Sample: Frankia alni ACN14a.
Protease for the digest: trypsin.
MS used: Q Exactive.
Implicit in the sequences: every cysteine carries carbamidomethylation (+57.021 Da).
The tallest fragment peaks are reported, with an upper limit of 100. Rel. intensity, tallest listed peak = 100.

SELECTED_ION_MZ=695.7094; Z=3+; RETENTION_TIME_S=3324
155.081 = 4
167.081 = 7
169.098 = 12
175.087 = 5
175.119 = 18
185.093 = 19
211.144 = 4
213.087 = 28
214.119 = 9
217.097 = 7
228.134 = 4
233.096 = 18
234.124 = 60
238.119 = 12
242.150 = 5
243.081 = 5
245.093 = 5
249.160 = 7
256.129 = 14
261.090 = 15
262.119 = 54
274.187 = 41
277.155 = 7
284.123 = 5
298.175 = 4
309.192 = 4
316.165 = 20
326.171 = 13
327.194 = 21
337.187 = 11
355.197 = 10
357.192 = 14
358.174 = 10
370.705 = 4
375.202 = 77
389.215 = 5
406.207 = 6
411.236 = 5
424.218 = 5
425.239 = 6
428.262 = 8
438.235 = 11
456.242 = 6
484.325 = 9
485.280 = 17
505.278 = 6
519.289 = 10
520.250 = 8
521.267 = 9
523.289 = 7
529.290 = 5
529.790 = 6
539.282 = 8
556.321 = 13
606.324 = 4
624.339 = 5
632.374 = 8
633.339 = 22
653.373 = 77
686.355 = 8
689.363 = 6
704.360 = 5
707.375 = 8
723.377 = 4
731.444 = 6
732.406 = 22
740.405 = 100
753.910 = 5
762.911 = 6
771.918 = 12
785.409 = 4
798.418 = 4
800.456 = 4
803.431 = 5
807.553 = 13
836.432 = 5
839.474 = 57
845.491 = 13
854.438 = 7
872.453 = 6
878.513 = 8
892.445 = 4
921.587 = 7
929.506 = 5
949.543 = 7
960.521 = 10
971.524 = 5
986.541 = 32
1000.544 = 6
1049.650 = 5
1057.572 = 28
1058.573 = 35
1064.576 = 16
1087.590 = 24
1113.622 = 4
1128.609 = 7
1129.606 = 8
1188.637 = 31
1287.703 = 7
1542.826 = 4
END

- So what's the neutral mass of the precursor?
  Multiplying (m/z − 1.00728) by 3 gives a neutral mass of 2084.106 Da.

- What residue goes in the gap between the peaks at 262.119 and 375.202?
  The gap is 113.083, which matches leucine or isoleucine (L/I), residue mass 113.084.

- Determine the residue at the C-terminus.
  Arginine, symbol R.

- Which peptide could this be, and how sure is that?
    NFLPAPGTVTTFVSPAGPGVR (0.99)

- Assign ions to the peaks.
  internal-PG 155.08
internal-SP-H2O 167.08
internal-PA 169.10
y1+ 175.12
internal-SP 185.09
internal-LP 211.14
a2+ 234.12
internal-PGT-H2O 238.12
b2-NH3+ 245.09
internal-PGT 256.13
b2+ 262.12
y2+ 274.19
y7++ 327.19
internal-PGTV 355.20
b3-H2O+ 357.19
b3-NH3+ 358.17
y8++ 370.71
b3+ 375.20
y4-NH3+ 411.24
internal-PAPGT 424.22
y4+ 428.26
internal-PGTVT 456.24
y5+ 485.28
internal-PAPGTV 523.29
y6+ 556.32
y7+ 653.37
y8+ 740.41
y16-H2O++ 762.91
y16++ 771.92
b8+ 798.42
y9+ 839.47
y10+ 986.54
y11+ 1087.59
y12+ 1188.64
y13+ 1287.70
y16+ 1542.83
Probably co-isolated: EMAPDIVLMDVR, 2+, precursor 694.85. Ions: b2+ 261.09, y3+ 389.22, y5+ 633.34, y6+ 732.41, y7+ 845.49, y8+ 960.52, y9+ 1057.57, y10+ 1128.61